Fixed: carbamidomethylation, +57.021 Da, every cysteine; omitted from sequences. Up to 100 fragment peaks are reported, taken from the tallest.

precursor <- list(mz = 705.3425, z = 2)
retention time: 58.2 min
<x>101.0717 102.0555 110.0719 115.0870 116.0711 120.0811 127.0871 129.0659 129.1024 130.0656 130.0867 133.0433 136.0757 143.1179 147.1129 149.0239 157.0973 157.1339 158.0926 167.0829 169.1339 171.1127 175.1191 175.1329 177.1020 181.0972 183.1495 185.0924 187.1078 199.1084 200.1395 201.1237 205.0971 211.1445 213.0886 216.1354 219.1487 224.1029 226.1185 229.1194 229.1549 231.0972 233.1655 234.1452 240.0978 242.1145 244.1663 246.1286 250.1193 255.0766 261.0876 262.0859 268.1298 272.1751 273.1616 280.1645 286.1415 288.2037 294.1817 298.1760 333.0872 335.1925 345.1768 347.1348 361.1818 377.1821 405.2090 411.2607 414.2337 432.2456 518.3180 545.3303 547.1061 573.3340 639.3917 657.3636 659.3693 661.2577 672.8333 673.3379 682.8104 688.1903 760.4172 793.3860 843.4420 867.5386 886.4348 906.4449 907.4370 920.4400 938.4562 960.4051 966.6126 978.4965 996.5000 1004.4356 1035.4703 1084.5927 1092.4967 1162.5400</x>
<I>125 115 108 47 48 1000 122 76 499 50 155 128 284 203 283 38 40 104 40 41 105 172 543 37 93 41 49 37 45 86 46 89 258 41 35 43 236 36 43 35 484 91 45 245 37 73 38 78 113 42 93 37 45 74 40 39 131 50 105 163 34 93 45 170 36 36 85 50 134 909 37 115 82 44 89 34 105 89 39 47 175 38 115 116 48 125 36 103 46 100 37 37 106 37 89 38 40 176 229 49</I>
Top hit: FGIGDCTNLPTSK, firm
PTMs: only the fixed ones; Elemental formula: C60H96N16O21S; Calculated monoisotopic mass: 1408.6657 Da; Intensity explained: 41%; Source protein: Sulfide:quinone oxidoreductase, mitochondrial (SQOR, Q9Y6N5); Location: 332-344; Precursor neutral mass: 1408.670 Da; Residues the ladder does not order: F1-G2
Marked peaks:
F immonium 120.0811
y1-H2O+ 129.1024
y1-NH3+ 130.0867
C(cam) immonium 133.0433
y1+ 147.1129
a2+ 177.1020
b2+ 205.0971
y2-H2O+ 216.1354
y2+ 234.1452
int IGD 286.1415
int GDC 333.0872
y3+ 335.1925
y4-H2O+ 414.2337
y4+ 432.2456
y5+ 545.3303
y6+ 659.3693
y7+ 760.4172
y8+ 920.4400
y9+ 1035.4703
y10+ 1092.4967

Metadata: Derived from Homo sapiens. HEPES/NP-40 lysis, reduction, alkylation, in-solution trypsin digestion, C18 desalting, SCX fractionation, Fe-IMAC phosphopeptide enrichment; EASY-nLC C18 nano-LC on a Q Exactive, positive-mode DDA top-10 HCD, 110 min gradient. The data were collected using HCD fragmentation.